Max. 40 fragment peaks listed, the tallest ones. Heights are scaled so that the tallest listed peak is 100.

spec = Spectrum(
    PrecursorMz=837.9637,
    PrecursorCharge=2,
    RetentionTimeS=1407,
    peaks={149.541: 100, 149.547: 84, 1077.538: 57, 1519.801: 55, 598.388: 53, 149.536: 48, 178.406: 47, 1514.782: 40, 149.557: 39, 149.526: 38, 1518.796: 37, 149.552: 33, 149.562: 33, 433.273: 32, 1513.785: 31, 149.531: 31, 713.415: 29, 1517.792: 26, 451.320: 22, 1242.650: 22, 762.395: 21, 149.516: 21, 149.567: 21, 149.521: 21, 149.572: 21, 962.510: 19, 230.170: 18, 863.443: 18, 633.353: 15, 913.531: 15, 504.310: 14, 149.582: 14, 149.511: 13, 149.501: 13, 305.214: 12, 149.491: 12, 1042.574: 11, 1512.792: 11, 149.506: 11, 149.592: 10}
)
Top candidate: (+304.21)-QAEETVDFK(+304.21) [99%]
Modified residues: a TMTpro tag on the N-terminus and a TMTpro tag on K9; Molecular formula: C62[13C]14H121N13[15N]4O24; Intensity explained: 29%; Bond coverage: 8 of 8; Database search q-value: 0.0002; Stretches of unproven order: none
Peak assignments:
1077.538	b7
598.388	y2
433.273	b1
713.415	y3
451.320	y1
1242.650	y8
762.395	b4
962.510	b6
863.443	b5
633.353	b3
913.531	y5
504.310	b2
305.214	intact tag
1042.574	y6

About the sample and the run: The origin of the sample is Homo sapiens. Enzyme used for proteolysis: trypsin. Measured on Orbitrap Fusion Lumos (HCD).